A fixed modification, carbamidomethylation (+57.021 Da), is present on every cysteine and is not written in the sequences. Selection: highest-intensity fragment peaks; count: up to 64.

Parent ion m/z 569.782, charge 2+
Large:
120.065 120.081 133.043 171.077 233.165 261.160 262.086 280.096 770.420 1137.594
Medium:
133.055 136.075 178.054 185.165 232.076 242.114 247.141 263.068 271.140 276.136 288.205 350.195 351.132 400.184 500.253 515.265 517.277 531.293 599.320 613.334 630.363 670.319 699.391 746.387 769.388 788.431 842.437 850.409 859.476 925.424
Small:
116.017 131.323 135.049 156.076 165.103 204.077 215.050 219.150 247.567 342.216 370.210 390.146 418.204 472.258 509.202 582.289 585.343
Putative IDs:
1. IFVGNVSAACT (0.99)
PTMs: only the fixed ones; Elemental formula: C49H79N13O16S; Monoisotopic mass: 1137.5488 Da; Precursor neutral mass: 1137.549 Da
Fragment annotation:
  120.07 y1
  120.08 imm F
  133.04 imm C(cam)
  232.08 internal-AC
  233.17 a2
  261.16 b2
  262.09 y2-H2O
  271.14 internal-VGN
  280.10 y2
  342.22 b3-H2O
  351.13 y3
  370.21 internal-VGNV
  390.15 internal-SAAC
  509.20 y5
  531.29 b5
  613.33 b6-NH3
  630.36 b6
  699.39 b7-H2O
  770.42 b8-H2O
  788.43 b8
  842.44 b9-NH3
  859.48 b9

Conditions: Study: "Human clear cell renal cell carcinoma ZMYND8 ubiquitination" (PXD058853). Sample origin: Homo sapiens. Proteolytic enzyme: trypsin. The spectra were recorded on LTQ Orbitrap Elite. Fragment m/z values are singly charged equivalents where a charge could be assigned, and as recorded otherwise.